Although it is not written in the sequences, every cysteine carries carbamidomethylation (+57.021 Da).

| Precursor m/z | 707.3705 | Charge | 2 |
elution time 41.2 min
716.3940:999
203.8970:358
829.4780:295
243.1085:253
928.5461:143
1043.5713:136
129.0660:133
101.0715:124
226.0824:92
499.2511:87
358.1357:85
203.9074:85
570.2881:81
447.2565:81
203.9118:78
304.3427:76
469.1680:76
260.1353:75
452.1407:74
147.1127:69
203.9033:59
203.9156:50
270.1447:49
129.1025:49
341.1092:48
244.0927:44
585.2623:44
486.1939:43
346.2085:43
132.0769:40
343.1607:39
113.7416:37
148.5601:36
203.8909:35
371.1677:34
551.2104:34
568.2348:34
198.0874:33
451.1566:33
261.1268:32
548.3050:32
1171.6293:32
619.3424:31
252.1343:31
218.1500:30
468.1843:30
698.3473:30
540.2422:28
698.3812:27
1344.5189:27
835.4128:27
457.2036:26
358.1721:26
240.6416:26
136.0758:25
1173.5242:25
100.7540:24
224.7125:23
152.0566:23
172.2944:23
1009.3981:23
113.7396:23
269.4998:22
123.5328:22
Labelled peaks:
| m/z | ion |
|---|---|
| 147.1127 | y1+ +K |
| 218.1500 | y2+ +A |
| 346.2085 | y4+ +GA |
| 447.2565 | y5+ +T |
| 548.3050 | y6+ +T |
| 619.3424 | y7+ +A |
| 716.3940 | y8+ +P |
| 829.4780 | y9+ +I |
| 928.5461 | y10+ +V |
| 1043.5713 | y11+ +N(deam) |
| 1171.6293 | y12+ +Q |
| 129.0660 | b2+ +GA |
| 243.1085 | b3+ +N |
| 371.1677 | b4+ +Q |
| 486.1939 | b5+ +N(deam) |
| 585.2623 | b6+ +V |
| 698.3473 | b7+ +I |
| 129.1025 | y1-H2O+ |
| 698.3812 | y8-H2O+ |
| 226.0824 | b3-NH3+ |
| 468.1843 | b5-H2O+ |
| 469.1680 | b5-NH3+ |
| 568.2348 | b6-NH3+ |
| 101.0715 | a2+ |
| 244.0927 | int QN(deam) |
| 252.1343 | int PAT-H2O |
| 270.1447 | int PAT |
| 343.1607 | int QN(deam)V |
| 358.1357 | int NQN(deam) |
| 457.2036 | int NQN(deam)V |
| 499.2511 | int PATTGA |
Match: GANQN(deam)VIPATTGAAK
Reliability: 99%
Elemental formula: C59H100N18O22
Calculated monoisotopic mass: 1412.7260 Da
Mass error: +0.3 ppm
Matched intensity: 66%
Bond coverage: 12 of 14
Observed mass: 1412.726 Da
Stretches of unproven order: G1-A2, G12-A13

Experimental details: Protease: trypsin. Spectrometer: Q Exactive.